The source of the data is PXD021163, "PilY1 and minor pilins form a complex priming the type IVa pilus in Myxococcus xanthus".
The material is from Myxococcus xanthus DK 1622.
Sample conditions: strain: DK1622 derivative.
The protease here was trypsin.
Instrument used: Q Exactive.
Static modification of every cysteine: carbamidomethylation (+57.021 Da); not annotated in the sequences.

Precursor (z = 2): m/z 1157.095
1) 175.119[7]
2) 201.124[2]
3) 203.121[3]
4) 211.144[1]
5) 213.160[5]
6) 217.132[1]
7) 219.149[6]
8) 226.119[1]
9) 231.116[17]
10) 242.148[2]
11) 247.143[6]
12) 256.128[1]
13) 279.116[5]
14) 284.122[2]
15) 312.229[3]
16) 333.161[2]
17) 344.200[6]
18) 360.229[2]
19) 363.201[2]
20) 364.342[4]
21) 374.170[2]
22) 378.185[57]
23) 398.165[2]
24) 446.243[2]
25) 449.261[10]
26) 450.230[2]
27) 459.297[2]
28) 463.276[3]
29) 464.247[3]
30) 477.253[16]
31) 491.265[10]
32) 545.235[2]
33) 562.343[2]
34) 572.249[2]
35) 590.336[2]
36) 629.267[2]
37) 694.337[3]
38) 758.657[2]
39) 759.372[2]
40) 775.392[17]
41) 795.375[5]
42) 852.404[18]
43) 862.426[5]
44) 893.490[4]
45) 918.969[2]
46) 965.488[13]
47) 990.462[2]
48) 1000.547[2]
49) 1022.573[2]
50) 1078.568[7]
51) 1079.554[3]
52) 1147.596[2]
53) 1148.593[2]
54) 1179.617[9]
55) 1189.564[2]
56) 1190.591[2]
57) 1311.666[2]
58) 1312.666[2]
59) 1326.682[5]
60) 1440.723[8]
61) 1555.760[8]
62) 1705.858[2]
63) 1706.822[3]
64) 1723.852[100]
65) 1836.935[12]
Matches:
1. VMFVLPADNFTIIGTTETSTR: firm
PTMs: none; Molecular formula: C103H165N25O33S; Cleavages seen: 16 of 20; Observed mass: 2312.175 Da
Fragment annotation: y1 +R at 175.119, y3 +ST at 363.201, y4 +T at 464.247, y6 +TE at 694.337, y7 +T at 795.375, y8 +G at 852.404, y9 +I at 965.488, y10 +I at 1078.568, y11 +T at 1179.617, y12 +F at 1326.682, y13 +N at 1440.723, y14 +D at 1555.760, y16 +PA at 1723.852, y16²⁺ at 862.426, y17 +L at 1836.935, y17²⁺ at 918.969, b2 +VM at 231.116, b3 +F at 378.185, b4 +V at 477.253, b5 +L at 590.336, y16-NH3 at 1706.822, a2 at 203.121, a4 at 449.261, a5 at 562.343, internal-LP at 211.144, internal-VL at 213.160, internal-FV-CO at 219.149, internal-FV at 247.143, internal-MF at 279.116, internal-PAD at 284.122, internal-FVL at 360.229, internal-PADN at 398.165, internal-MFVL at 491.265, internal-PADNF at 545.235